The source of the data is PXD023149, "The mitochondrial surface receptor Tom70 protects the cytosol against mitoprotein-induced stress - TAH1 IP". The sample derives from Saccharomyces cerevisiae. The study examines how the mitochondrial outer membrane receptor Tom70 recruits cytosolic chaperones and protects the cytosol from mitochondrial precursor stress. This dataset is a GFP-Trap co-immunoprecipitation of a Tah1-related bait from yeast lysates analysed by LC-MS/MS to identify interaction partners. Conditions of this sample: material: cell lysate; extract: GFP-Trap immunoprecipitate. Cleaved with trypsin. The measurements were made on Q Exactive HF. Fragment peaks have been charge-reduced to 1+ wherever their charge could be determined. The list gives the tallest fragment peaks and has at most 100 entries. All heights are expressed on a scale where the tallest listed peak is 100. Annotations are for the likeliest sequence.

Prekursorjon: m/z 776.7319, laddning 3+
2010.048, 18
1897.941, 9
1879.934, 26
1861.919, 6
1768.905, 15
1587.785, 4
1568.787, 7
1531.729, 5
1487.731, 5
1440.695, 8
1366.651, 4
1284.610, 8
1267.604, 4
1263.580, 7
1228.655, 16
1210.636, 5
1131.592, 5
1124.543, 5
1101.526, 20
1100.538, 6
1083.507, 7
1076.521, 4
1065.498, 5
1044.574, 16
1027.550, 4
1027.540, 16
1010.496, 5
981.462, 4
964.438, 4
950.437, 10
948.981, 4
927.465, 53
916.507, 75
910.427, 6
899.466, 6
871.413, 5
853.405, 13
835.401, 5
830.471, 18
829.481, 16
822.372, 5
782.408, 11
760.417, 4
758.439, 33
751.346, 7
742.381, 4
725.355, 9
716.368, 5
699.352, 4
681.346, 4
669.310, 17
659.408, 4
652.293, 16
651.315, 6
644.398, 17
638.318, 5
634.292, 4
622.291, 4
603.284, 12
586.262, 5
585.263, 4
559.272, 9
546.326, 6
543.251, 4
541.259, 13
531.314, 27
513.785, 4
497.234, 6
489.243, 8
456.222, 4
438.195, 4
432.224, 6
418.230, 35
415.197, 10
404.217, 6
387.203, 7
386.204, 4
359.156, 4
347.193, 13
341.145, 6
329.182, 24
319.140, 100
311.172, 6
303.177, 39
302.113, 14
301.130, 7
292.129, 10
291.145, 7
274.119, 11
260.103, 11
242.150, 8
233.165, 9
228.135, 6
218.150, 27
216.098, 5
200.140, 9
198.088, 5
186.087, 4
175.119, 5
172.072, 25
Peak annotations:
218.150 y2 +AK
347.193 y3 +E
418.230 y4 +A
531.314 y5 +L
644.398 y6 +L
758.439 y7 +N
829.481 y8 +A
916.507 y9 +S
1044.574 y10 +Q
1131.592 y11 +S
1228.655 y12 +P
1440.695 y14 +D(-18.01)D
1568.787 y15 +K
1768.905 y17 +SL
948.981 y18^2 +Q
2010.048 y19 +I
172.072 b2 +NG
319.140 b3 +F
432.224 b4 +I
1100.538 b10
1284.610 b12 +PS
200.140 y2-H2O
329.182 y3-H2O
1027.540 y10-NH3
513.785 y10-H2O^2
1210.636 y12-H2O
1879.934 y18-NH3
301.130 b3-H2O
302.113 b3-NH3
415.197 b4-NH3
543.251 b5-NH3
742.381 b7-H2O
1083.507 b10-NH3
1267.604 b12-NH3
291.145 a3
186.087 internal AN
198.088 internal QS-H2O
216.098 internal QS
228.135 internal NL
242.150 internal IQ
341.145 internal KD(-18.01)D
386.204 internal SANL
438.195 internal KD(-18.01)DP
585.263 internal PSQSAN
Interpretation: NGFIQSLKD(-18.01)DPSQSANLLAEAK (40%); NGFIQSLKDD(-18.01)PSQSANLLAEAK (40%)
Too few site-determining ions to place the modification firmly.
Protein: Immunoglobulin G-binding protein A (spa, P38507) | Protein's organism: Staphylococcus aureus